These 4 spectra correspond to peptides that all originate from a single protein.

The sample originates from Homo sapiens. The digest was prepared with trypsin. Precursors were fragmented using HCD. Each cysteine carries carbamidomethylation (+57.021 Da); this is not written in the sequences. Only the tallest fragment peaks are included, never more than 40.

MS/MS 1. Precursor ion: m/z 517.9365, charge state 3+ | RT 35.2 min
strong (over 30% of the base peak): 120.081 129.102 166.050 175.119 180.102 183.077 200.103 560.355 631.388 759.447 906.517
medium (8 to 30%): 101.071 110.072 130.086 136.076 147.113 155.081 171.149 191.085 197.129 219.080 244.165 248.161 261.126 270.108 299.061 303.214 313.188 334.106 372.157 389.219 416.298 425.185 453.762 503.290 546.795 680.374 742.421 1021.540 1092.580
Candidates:
#1 AQLM[Oxidation]ADFQAGRVTK: near certain
Ions assigned:
120.081 → imm(F)
631.388 → y6
200.103 → b2
183.077 → b2-NH3
129.102 → y1-H2O
906.517 → y8
560.355 → y5
759.447 → y7
1092.580 → y10
147.113 → y1
130.086 → y1-NH3
742.421 → y7-NH3
1021.540 → y9
219.080 → internal-M[Oxidation]A
261.126 → internal-LM[Oxidation]
101.071 → imm(Q)
248.161 → y2
453.762 → y8²⁺
334.106 → internal-M[Oxidation]AD
191.085 → internal-M[Oxidation]A-CO
313.188 → b3
546.795 → y10²⁺

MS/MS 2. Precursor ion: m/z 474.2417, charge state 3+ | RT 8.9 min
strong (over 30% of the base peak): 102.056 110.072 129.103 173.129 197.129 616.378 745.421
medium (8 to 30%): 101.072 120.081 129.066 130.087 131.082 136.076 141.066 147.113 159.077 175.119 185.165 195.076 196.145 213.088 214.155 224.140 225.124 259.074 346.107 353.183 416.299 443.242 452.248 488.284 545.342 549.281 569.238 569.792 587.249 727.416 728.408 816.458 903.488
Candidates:
#1 QLEM[Oxidation]SAEAERLK: near certain
Ions assigned:
129.103 → y1-H2O
616.378 → y5
745.421 → y6
102.056 → imm(E)
130.087 → y1-NH3
545.342 → y4
727.416 → y6-H2O
147.113 → y1
903.488 → y8
101.072 → a1
416.299 → y3
131.082 → internal-SA-CO
353.183 → b3-H2O
224.140 → b2-H2O
816.458 → y7
587.249 → b5-H2O
443.242 → y8-H2O²⁺
214.155 → a2
225.124 → b2-NH3
141.066 → internal-SA-H2O
159.077 → internal-SA
452.248 → y8²⁺

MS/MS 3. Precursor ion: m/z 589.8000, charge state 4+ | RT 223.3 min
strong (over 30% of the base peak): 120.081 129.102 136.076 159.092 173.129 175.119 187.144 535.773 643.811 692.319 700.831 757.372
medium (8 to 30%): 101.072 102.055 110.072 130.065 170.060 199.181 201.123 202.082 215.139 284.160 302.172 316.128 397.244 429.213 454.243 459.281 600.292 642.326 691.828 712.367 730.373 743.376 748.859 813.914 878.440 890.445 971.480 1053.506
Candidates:
#1 TVTIWEIINSEYFTAEQRR: very likely
Ions assigned:
173.129 → a2
700.831 → y11²⁺
757.372 → y12²⁺
159.092 → imm(W)
187.144 → internal-TI-CO
643.811 → y10²⁺
535.773 → y8²⁺
120.081 → imm(F)
136.076 → imm(Y)
175.119 → y1
692.319 → y11-NH3²⁺
284.160 → b3-H2O
201.123 → b2
316.128 → internal-WE
813.914 → y13²⁺
743.376 → y6-NH3
890.445 → y7-NH3
215.139 → internal-TI
101.072 → imm(Q)
202.082 → internal-NS
748.859 → y12-NH3²⁺
691.828 → y11-H2O²⁺
600.292 → y9²⁺
302.172 → b3
429.213 → internal-IWE
878.440 → y14²⁺
397.244 → b4-H2O
712.367 → b6-H2O
459.281 → y3
642.326 → y5-NH3
1053.506 → y8-NH3
102.055 → imm(E)
971.480 → y15²⁺
454.243 → y7²⁺
730.373 → b6

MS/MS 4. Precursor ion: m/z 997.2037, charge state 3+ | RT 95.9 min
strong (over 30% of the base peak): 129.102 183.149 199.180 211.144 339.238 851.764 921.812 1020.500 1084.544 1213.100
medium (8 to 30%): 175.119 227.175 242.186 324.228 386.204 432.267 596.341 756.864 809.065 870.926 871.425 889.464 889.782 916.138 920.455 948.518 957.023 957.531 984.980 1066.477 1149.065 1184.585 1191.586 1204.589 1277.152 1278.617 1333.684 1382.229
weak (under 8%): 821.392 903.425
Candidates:
#1 LLPLKGAEKAEVVETTQVYTEEETRR: near certain
Ions assigned:
1213.100 → y21²⁺
183.149 → internal-LP-CO
921.812 → y24³⁺
1020.500 → y17²⁺
1084.544 → y18²⁺
211.144 → internal-LP
199.180 → a2
339.238 → internal-PLK
175.119 → y1
1277.152 → y22²⁺
984.980 → y16²⁺
1149.065 → y19²⁺
227.175 → b2
1184.585 → y20²⁺
871.425 → y14²⁺ M+1
324.228 → b3
1204.589 → y21-NH3²⁺
756.864 → y12²⁺
242.186 → internal-LK
870.926 → y14²⁺
596.341 → internal-PLKGAE
1066.477 → y8-NH3
432.267 → y3
386.204 → internal-KGAE
1333.684 → y23²⁺
889.464 → y23³⁺
903.425 → y7-NH3
821.392 → y13²⁺

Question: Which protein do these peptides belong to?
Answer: Plectin (PLEC, Q15149).